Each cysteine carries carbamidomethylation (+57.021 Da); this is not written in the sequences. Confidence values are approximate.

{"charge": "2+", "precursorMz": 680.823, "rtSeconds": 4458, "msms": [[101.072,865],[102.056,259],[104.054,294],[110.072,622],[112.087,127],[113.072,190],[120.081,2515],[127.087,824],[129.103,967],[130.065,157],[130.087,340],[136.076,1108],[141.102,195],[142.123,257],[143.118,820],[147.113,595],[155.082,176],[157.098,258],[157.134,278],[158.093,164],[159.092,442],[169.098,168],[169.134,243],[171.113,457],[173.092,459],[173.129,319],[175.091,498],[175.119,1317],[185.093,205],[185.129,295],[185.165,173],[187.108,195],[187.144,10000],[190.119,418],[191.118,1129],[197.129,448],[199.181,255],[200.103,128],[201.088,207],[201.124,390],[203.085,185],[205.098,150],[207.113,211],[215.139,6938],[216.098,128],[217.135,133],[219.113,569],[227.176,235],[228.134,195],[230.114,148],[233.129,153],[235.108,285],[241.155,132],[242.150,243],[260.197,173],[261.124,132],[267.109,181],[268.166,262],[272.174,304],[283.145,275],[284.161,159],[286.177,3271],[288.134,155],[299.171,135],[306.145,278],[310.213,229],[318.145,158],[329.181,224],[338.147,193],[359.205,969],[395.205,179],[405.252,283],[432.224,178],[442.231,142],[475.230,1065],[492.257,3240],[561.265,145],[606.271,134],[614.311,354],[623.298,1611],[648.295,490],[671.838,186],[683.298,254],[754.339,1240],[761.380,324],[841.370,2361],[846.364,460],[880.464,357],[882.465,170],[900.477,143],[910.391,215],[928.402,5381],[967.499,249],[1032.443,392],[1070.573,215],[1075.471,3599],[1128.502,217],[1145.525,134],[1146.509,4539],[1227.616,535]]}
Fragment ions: {"y_1": 175.119, "y_3": 395.205, "y_4": 492.257, "y_5": 623.298, "y_6": 754.339, "y_7": 841.370, "y_8": 928.402, "y_9": 1075.471, "y_10": 1146.509, "b_2": 215.139, "b_3": 286.177, "y_1-NH3": 158.093, "y_4-NH3": 475.230, "y_5-NH3": 606.271, "y_8-H2O": 910.391, "y_10-H2O": 1128.502, "b_2-H2O": 197.129, "b_3-H2O": 268.166, "a_2": 187.144, "PG-CO internal": 127.087, "PG internal": 155.082, "LA-CO internal": 157.134, "LA internal": 185.129, "AF-CO internal": 191.118, "FS-CO internal": 207.113, "AF internal": 219.113, "FS internal": 235.108, "AFS-H2O internal": 288.134, "AFS internal": 306.145, "PGY internal": 318.145, "imm(M)": 104.054, "imm(R-NH3)": 112.087, "imm(F)": 120.081, "imm(Y)": 136.076}
First choice: TLAFSSMMPGYR
How sure: confident
Chemical formula: C60H93N15O17S2 | Explained intensity: 73% | Species: Homo sapiens | Residues the ladder does not order: T1-L2, G10-Y11

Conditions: Sample organism: Homo sapiens. Sample conditions: material: bladder tissue; method: LC-MS/MS, Q Exactive HF. The sample was digested using trypsin. Tandem mass spectra were obtained by HCD.